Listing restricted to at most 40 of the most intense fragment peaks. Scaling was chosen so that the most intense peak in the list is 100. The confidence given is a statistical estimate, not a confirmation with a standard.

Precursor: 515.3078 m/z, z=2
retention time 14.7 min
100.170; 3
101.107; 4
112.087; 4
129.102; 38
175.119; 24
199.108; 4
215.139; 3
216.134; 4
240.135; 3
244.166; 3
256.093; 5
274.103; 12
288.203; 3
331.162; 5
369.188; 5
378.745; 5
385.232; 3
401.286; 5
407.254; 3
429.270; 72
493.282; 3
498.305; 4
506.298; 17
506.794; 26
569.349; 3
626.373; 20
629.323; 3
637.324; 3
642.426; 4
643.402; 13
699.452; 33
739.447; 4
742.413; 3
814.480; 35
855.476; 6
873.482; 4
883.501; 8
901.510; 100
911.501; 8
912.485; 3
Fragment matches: y1 +R = 175.119; y2 +L = 288.203; y3 +I = 401.286; y5 +QL = 642.426; y6 +G = 699.452; y7 +D = 814.480; y8 +S = 901.510; b2 +KS = 216.134; b3 +D = 331.162; b6 +GQL = 629.323; b7 +I = 742.413; y8-H2O = 883.501; b2-NH3 = 199.108; a1 = 101.107; parent-H2O(2+) = 506.298; parent-NH3(2+) = 506.794; imm(R-NH3) = 112.087
Call: KSDGQLILR, near certain
Mods: none
Molecular formula: C44H80N14O14
Monoisotopic mass: 1028.5978 Da
Mass error: +3.1 ppm
Cleavages seen: 7 of 8
Protein: UTP--glucose-1-phosphate uridylyltransferase (Amuc_1741, B2UMK3)
Residues: 257-265
Measured neutral mass: 1028.601 Da
Residues the ladder does not order: Q5-L6

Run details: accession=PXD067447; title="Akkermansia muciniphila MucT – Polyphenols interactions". Species: Akkermansia muciniphila ATCC BAA-835. Proteins were cut into peptides with trypsin. The measurements used Orbitrap Exploris 480 as the mass spectrometer and HCD for fragmentation.